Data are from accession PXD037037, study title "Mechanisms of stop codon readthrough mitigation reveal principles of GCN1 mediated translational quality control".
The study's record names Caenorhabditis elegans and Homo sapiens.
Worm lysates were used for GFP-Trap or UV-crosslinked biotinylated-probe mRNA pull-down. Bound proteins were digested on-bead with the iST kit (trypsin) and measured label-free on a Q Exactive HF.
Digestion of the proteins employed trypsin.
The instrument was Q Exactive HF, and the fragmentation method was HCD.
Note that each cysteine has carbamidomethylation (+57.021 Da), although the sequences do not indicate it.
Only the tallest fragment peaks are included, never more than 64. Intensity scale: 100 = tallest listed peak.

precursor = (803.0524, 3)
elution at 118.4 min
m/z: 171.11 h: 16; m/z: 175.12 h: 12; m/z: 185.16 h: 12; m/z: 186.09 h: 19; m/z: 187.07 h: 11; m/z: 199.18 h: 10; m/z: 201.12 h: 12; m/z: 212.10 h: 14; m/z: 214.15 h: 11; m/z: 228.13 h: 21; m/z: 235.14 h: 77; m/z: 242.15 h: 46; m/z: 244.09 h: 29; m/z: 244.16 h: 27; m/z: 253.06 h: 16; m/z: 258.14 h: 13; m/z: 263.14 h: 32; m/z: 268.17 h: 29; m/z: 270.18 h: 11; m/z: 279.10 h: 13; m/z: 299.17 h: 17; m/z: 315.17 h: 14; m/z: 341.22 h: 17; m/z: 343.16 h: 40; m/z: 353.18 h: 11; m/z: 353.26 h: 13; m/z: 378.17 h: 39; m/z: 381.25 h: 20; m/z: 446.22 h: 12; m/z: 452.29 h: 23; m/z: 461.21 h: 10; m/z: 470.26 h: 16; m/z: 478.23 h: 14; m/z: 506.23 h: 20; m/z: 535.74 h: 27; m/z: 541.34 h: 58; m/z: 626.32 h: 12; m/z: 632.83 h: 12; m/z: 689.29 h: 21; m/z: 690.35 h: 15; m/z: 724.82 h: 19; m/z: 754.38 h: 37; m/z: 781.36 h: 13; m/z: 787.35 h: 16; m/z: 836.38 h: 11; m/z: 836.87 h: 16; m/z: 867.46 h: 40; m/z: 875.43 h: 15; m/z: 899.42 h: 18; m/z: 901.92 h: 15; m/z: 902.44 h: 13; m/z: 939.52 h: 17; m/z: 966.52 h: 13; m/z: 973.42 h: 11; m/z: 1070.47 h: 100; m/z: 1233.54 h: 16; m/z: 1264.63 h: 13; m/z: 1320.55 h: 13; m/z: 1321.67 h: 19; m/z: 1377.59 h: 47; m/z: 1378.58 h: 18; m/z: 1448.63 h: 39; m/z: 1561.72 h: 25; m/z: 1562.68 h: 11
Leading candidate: VYDAGVIQLAGSYPGESRDCIH - 99%
Modified residues: only the fixed ones; Elemental formula: C104H159N29O35S; Calculated monoisotopic mass: 2406.1274 Da; Share of listed intensity explained: 52%; Cleavages seen: 11 of 21; Species: Caenorhabditis elegans
Identified fragments: int AGV at 228.13; a_2 at 235.14; int LAG at 242.15; int DAG at 244.09; b_2 at 263.14; int GVI at 270.18; int VIQ at 341.22; int DAGV at 343.16; b_3 at 378.17; a_5 at 478.23; b_5 at 506.23; y_9++ at 535.74; y_12++ at 689.29; y_13++ at 724.82; y_14++ at 781.36; y_6 at 787.35; y_15-H2O++ at 836.38; y_15-NH3++ at 836.87; y_16++ at 901.92; y_8 at 973.42; y_9 at 1070.47; y_10 at 1233.54; y_12 at 1377.59; y_13 at 1448.63; y_14 at 1561.72